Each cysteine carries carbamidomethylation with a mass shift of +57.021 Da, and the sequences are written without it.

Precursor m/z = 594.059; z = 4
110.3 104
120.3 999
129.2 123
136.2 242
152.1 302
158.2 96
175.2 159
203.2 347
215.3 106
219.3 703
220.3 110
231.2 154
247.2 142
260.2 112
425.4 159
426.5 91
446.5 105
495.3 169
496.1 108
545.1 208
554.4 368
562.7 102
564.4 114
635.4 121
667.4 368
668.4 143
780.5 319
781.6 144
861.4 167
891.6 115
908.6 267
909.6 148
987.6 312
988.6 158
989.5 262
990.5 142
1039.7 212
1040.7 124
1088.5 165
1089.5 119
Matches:
#1 FVDEYRAPEQVMQLIEHLR, 0.90
Chemical formula: C106H165N29O31S
Matched intensity: 56%
Neutral mass: 2372.207 Da
Order not shown by the fragments: F1-V2, D3-V11, H17-L18
Explained peaks: 175.2: y1; 425.4: y3; 554.4: y4; 667.4: y5; 780.5: y6; 908.6: y7; 1039.7: y8; 247.2: b2; 158.2: y1-NH3; 891.6: y7-NH3; 219.3: a2; 120.3: F immonium; 136.2: Y immonium; 668.4: y5 iso1; 781.6: y6 iso1; 909.6: y7 iso1; 1040.7: y8 iso1

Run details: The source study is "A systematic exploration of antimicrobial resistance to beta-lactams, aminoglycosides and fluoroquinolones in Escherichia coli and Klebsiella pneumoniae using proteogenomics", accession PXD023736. The sample originates from Escherichia coli. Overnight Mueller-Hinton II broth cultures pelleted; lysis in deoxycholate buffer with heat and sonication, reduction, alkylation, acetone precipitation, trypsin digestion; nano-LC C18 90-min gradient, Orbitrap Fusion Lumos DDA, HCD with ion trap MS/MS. Sample conditions: material: cell pellet; medium: Mueller-Hinton II broth; time: overnight culture. enzyme=trypsin. The peptide ions were fragmented by HCD; the mass spectrometer was Orbitrap Fusion Lumos. Low-resolution MS/MS; allow 0.5 m/z on fragment masses.